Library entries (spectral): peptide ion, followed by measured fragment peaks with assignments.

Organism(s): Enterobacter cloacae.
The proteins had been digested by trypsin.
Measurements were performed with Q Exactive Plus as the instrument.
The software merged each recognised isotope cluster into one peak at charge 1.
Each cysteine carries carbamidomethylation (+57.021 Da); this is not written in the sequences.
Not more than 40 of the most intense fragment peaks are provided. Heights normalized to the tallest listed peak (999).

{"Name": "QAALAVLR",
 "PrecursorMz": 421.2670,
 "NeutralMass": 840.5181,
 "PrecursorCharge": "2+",
 "productMz": [70.066, 72.082, 74.061, 84.045, 84.082, 86.097, 101.071, 110.072, 120.081, 127.087, 129.103, 136.076, 143.118, 147.113, 154.098, 155.082, 157.134, 171.113, 172.108, 175.119, 182.093, 185.165, 240.171, 271.176, 288.203, 387.272, 458.309, 472.288, 564.354, 571.396, 642.431, 663.419, 672.404, 713.469, 800.480, 823.516, 871.404, 888.428, 1001.513, 1145.590],
 "intensity": [168, 243, 53, 75, 109, 999, 65, 140, 131, 107, 90, 76, 95, 52, 113, 80, 52, 74, 66, 224, 99, 83, 74, 66, 80, 127, 398, 105, 78, 144, 286, 72, 71, 51, 76, 505, 112, 140, 95, 53],
 "assignment": ["", "immonium V", "", "immonium Q-NH3", "", "immonium L/I", "a1", "", "", "", "", "", "int(AV-CO)", "", "", "", "", "int(AV)", "a2", "y1", "b2-H2O", "", "", "y2-NH3", "y2", "y3", "y4", "", "", "y5", "y6", "", "", "y7", "", "", "", "", "", ""]}
Assignment confidence: 0.99

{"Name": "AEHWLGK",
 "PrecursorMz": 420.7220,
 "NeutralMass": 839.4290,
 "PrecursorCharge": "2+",
 "productMz": [120.081, 129.103, 130.087, 147.113, 155.082, 157.134, 173.093, 175.120, 186.124, 199.181, 201.088, 204.135, 276.102, 296.152, 317.219, 320.137, 324.146, 338.147, 404.198, 437.231, 454.254, 496.231, 503.300, 524.227, 609.315, 615.401, 637.311, 640.358, 681.405, 682.409, 683.411, 694.331, 751.393, 769.401, 780.414, 805.401, 892.557, 997.473, 1014.497, 1266.720],
 "intensity": [67, 369, 115, 110, 66, 68, 227, 48, 53, 44, 91, 201, 112, 55, 107, 54, 144, 237, 52, 50, 50, 59, 263, 123, 43, 44, 70, 999, 42, 100, 179, 82, 182, 120, 50, 91, 53, 75, 50, 47],
 "assignment": ["", "y1-H2O", "y1-NH3", "y1", "", "", "a2", "", "y2-H2O", "", "b2", "y2", "", "int(HW-CO)", "y3", "b3-H2O", "int(HW)", "b3", "", "int(HWL)", "", "a4", "y4", "b4", "a5", "", "b5", "y5", "", "", "", "b6", "y6-H2O", "y6", "", "", "", "", "", ""]}
Assignment confidence: 0.99